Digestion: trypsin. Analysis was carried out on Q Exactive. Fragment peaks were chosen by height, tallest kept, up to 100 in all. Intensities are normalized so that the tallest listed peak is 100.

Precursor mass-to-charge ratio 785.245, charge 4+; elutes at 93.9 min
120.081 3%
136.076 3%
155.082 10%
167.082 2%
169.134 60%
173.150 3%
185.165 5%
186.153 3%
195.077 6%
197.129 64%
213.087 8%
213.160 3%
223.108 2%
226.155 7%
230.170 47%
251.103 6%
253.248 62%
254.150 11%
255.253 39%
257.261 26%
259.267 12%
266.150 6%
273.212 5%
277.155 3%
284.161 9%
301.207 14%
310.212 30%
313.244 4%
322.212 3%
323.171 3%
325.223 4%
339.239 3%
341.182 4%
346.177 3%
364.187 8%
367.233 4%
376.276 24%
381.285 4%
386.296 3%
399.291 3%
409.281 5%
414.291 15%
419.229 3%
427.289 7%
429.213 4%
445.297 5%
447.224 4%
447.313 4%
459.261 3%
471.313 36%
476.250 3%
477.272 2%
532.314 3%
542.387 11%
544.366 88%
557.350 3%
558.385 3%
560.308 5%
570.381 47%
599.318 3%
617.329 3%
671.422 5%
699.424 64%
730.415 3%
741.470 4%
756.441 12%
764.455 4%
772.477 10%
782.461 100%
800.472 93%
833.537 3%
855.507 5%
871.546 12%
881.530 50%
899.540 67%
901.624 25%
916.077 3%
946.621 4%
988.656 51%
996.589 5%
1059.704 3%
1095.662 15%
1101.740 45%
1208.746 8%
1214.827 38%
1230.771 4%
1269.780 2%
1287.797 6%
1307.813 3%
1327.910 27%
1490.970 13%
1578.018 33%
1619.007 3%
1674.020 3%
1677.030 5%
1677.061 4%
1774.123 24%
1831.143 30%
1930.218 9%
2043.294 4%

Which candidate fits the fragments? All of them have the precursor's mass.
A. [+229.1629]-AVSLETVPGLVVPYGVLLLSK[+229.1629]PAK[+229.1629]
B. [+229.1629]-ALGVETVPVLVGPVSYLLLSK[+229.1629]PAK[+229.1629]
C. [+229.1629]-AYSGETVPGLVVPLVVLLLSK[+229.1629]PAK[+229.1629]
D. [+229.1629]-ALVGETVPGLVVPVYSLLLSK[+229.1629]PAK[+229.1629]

Candidate B.

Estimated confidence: 99%
Interpreted peaks:
Imm-Y: 136.076
int. GP: 155.082
int. VP-CO: 169.134
int. VL-CO: 185.165
int. VP: 197.129
int. VL: 213.160
int. SY-CO: 223.108
tag ion: 230.170
int. SY: 251.103
int. VGP: 254.150
int. PVS-H2O: 266.150
a1: 273.212
int. YL: 277.155
int. PVS: 284.161
b1: 301.207
int. PVL: 310.212
int. GPVS: 341.182
int. SYL-H2O: 346.177
int. SYL: 364.187
int. LVGP: 367.233
y1: 376.276
a2: 386.296
int. VPVL: 409.281
b2: 414.291
int. LLLS: 427.289
int. SK[+229.1629]: 445.297
int. PVSY: 447.224
y2: 447.313
b3: 471.313
int. SYLL: 477.272
a4: 542.387
y3: 544.366
int. LSK[+229.1629]: 558.385
int. PVSYL: 560.308
b4: 570.381
b5: 699.424
a6: 772.477
b6-H2O: 782.461
b6: 800.472
a7: 871.546
b7-H2O: 881.530
b7: 899.540
y4: 901.624
y13^2: 916.077
y5: 988.656
b8: 996.589
b9: 1095.662
y6: 1101.740
b10: 1208.746
y7: 1214.827
b11: 1307.813
y8: 1327.910
y9: 1490.970
y11: 1677.061
y12: 1774.123
y13: 1831.143
y14: 1930.218
y15: 2043.294